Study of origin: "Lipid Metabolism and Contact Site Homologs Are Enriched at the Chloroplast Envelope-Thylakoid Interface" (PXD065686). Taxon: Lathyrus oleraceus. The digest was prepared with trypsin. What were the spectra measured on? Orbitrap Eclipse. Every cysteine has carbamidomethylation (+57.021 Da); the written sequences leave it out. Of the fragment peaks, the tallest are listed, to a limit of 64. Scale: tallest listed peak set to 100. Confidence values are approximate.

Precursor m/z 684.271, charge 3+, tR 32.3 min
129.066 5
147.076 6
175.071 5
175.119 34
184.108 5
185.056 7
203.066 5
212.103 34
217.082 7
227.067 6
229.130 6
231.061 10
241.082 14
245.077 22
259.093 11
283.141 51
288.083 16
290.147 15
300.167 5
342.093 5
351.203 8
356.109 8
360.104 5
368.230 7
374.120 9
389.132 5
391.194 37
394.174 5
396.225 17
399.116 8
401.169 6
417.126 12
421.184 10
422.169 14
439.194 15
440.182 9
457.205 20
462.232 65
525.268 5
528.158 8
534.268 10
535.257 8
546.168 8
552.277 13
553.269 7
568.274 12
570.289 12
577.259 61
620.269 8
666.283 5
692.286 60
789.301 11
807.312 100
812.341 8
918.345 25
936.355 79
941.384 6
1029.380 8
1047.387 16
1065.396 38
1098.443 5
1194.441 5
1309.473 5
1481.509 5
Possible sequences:
* SSPNALGDDEEEDDDATDR [very high, 99%]
Modifications: none
Chemical formula: C78H119N23O42
Theoretical neutral mass: 2049.7883 Da
Bond coverage: 14 of 18
Residues whose order the peaks leave open: P3-A5, G7-D8
Assignments:
* 807.312 = y7
* 936.355 = y8
* 462.232 = y4
* 577.259 = y5
* 692.286 = y6
* 283.141 = int. PNA
* 1065.396 = y9
* 391.194 = y3
* 212.103 = int. PN
* 175.119 = y1
* 918.345 = y8-18
* 245.077 = int. DE
* 457.205 = b5
* 396.225 = int. PNAL
* 288.083 = int. GDD
* 1047.387 = y9-18
* 439.194 = b5-18
* 290.147 = y2
* 241.082 = int. EE-18
* 552.277 = b6-18
* 568.274 = int. PNALGD
* 570.289 = b6
* 417.126 = int. GDDE
* 789.301 = y7-18
* 259.093 = int. EE
* 231.061 = int. DD
* 440.182 = b5-17
* 374.120 = int. DEE
* 356.109 = int. DEE-18
* 217.082 = int. TD
* 147.076 = a2
* 401.169 = int. LGDD
* 227.067 = int. DE-18
* 360.104 = int. DDE
* 1481.509 = y13
* 1194.441 = y10
* 342.093 = int. DDE-18
* 203.066 = int. DD-28
* 175.071 = b2
* 184.108 = int. PN-28
* 1309.473 = y11